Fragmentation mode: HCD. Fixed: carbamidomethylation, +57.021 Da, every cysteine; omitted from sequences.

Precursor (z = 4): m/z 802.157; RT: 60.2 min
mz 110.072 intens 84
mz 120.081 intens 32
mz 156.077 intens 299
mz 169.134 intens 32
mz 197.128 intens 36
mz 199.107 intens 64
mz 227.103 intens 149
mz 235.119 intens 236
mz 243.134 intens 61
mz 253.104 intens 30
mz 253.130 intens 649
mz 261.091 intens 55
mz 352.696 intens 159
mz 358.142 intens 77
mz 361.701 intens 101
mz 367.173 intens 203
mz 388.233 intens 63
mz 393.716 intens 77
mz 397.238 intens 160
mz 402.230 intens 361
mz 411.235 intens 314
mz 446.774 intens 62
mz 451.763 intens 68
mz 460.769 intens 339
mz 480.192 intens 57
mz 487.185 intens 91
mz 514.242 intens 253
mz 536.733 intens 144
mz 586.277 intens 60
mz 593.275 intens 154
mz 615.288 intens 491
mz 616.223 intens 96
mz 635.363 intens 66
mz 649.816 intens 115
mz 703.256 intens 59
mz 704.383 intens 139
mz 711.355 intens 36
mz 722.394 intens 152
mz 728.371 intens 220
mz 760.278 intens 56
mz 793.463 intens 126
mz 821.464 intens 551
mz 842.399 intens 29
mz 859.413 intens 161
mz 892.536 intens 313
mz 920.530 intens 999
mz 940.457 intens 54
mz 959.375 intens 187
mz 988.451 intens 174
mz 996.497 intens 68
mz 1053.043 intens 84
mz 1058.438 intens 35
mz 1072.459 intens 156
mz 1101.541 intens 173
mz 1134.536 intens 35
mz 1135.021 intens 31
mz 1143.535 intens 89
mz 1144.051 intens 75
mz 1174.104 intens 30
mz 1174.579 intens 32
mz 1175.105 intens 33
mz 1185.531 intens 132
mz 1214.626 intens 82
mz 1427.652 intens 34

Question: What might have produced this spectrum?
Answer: GPRPVQSVVPEMEESGAQLLLEMLTFNPH (firm)

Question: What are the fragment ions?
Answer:
immonium H: 110.072
immonium F: 120.081
y1: 156.077
PV-CO internal: 169.134
PV internal: 197.128
PE-CO internal: 199.107
PE internal: 227.103
y2-H2O: 235.119
LE internal: 243.134
y2: 253.130
EM internal: 261.091
b7-H2O²⁺: 352.696
PEM internal: 358.142
b7²⁺: 361.701
y3: 367.173
b8-H2O²⁺: 402.230
b8²⁺: 411.235
b9-H2O²⁺: 451.763
b9²⁺: 460.769
PEME internal: 487.185
y4: 514.242
y5: 615.288
b6: 635.363
PEMEES internal: 703.256
b7-H2O: 704.383
b7: 722.394
y6: 728.371
a8: 793.463
b8: 821.464
y7: 859.413
a9: 892.536
b9: 920.530
y8: 988.451
b19²⁺: 996.497
b20²⁺: 1053.043
y9: 1101.541
y20-H2O²⁺: 1134.536
y20-NH3²⁺: 1135.021
y20²⁺: 1143.535
b22²⁺: 1174.104
y10: 1214.626

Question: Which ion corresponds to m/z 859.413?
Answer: At m/z 859.413: y7, corresponding to the last 7 residues (MLTFNPH), charge 1+.